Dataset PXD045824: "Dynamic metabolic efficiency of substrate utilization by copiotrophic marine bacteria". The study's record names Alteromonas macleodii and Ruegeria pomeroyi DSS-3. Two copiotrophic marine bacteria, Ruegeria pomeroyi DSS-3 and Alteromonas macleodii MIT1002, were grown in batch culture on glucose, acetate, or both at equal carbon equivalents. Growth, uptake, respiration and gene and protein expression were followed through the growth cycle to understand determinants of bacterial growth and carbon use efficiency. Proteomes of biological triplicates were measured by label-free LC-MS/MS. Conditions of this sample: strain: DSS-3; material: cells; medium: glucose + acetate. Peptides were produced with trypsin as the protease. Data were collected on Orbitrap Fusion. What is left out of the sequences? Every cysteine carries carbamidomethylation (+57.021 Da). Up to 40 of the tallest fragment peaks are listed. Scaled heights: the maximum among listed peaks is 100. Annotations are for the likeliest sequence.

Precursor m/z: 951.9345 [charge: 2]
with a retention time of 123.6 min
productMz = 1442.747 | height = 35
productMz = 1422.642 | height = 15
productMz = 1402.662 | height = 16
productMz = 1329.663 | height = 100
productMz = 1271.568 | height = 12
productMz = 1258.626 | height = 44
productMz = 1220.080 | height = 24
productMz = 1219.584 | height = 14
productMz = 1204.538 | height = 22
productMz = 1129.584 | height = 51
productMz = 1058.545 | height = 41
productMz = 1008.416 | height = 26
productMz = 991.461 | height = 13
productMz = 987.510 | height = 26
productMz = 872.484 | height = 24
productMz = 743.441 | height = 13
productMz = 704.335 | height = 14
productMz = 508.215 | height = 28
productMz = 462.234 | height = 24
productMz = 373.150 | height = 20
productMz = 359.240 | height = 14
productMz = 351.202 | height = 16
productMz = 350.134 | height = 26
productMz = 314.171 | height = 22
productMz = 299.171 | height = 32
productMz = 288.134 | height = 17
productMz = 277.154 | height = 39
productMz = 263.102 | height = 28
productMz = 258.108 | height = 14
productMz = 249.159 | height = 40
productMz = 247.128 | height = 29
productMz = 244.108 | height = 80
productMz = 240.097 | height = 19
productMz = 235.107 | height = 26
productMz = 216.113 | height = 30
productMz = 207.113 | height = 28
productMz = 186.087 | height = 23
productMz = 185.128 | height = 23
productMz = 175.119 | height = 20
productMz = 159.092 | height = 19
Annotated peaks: y2 +DL = 247.128; y13 = 1402.662; b2 +GW = 244.108; b3 +E = 373.150; b9 = 1008.416; b11 +PV = 1204.538; b13 +FA = 1422.642; a2 = 216.113; SFD internal = 350.134; PSDHA internal = 508.215; immonium W = 159.092
Top hit: GWEQPSDHAPVFASFDL
Estimated confidence: probable, 90%
Lower-ranked matches: none in contention
PTMs: none
Calculated monoisotopic mass: 1901.8584 Da
Precursor error: -2.1 ppm
Bonds covered: 7 of 16
From protein: Exodeoxyribonuclease III, putative (SPO3425, Q5LMY7)
Residues: 246-262
Taxon: Ruegeria pomeroyi
Neutral mass: 1901.854 Da
Probably mixed in: YLGQIAEAADEAAIEAIR (2+, m/z 952.49): y1 = 175.119; b2 = 277.154; y3 = 359.240; b4 = 462.234; y7 = 743.441; y8 = 872.484; y9 = 987.510; y10 = 1058.545; y11 = 1129.584; y12 = 1258.626; y13 = 1329.663; y14 = 1442.747